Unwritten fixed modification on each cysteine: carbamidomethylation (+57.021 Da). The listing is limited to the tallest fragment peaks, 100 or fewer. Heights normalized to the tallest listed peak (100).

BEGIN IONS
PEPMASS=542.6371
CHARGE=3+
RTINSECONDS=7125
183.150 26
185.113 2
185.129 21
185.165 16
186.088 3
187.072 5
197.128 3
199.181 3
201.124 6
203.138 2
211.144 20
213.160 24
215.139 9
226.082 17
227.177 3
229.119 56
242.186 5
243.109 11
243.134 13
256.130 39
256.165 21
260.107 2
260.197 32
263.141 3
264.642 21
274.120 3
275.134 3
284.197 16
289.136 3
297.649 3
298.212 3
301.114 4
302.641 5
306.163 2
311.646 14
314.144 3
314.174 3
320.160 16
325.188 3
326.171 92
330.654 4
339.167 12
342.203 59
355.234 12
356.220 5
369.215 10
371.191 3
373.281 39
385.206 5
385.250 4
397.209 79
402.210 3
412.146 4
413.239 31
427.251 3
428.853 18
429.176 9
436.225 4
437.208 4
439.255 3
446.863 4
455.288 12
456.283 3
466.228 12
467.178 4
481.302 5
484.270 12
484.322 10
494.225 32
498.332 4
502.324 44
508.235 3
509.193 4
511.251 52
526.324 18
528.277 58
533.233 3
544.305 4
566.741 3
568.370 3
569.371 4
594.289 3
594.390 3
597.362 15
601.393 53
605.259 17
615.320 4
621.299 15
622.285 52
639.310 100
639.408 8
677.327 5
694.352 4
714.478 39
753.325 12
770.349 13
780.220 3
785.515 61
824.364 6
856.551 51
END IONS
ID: PLDANQMAALVELLK
Certainty: 0.99
Also possible: none in contention
PTMs: none | Formula: C72H124N18O22S | Monoisotopic mass: 1624.8858 Da | Mass error: +2.2 ppm | Explained intensity: 74% | Order taken from the database: P1-L2, L14-K15
Matched peaks:
ion	m/z
y2	260.197
y3	373.281
y4	502.324
y5	601.393
y6	714.478
y7	785.515
y8	856.551
b2	211.144
b3	326.171
b4	397.209
b5	511.251
b6	639.310
b7	770.349
y2-H2O	242.186
b5-NH3	494.225
b6-H2O	621.299
b6-NH3	622.285
b7-NH3	753.325
b8-NH3	824.364
a2	183.150
a4	369.215
int(AL)	185.129
int(LV-CO)	185.165
int(AN)	186.088
int(DA)	187.072
int(LL-CO)	199.181
int(LD-CO)	201.124
int(LV)	213.160
int(EL-CO)	215.139
int(LL)	227.177
int(LD)	229.119
int(NQ)	243.109
int(EL)	243.134
int(AAL)	256.165
int(QM)	260.107
int(MAA)	274.120
int(ALV)	284.197
int(DAN)	301.114
int(ANQ)	314.144
int(LVE)	342.203
int(AALV)	355.234
int(ELL)	356.220
int(ALVE)	413.239
int(DANQ)	429.176
int(LVEL)	455.288

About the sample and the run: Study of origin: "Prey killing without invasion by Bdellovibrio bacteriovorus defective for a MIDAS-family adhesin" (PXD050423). Sample details: organism: Escherichia coli prey with Bdellovibrio bacteriovorus predator; strain: B. bacteriovorus HD100 Δbd0875 on E. coli S17-1; material: empty bdelloplasts enriched by Percoll gradient; genotype: predator deletion of bd0875 (MIDAS adhesin). For digestion, trypsin was used. Tandem mass spectra were obtained on Q Exactive by means of HCD fragmentation.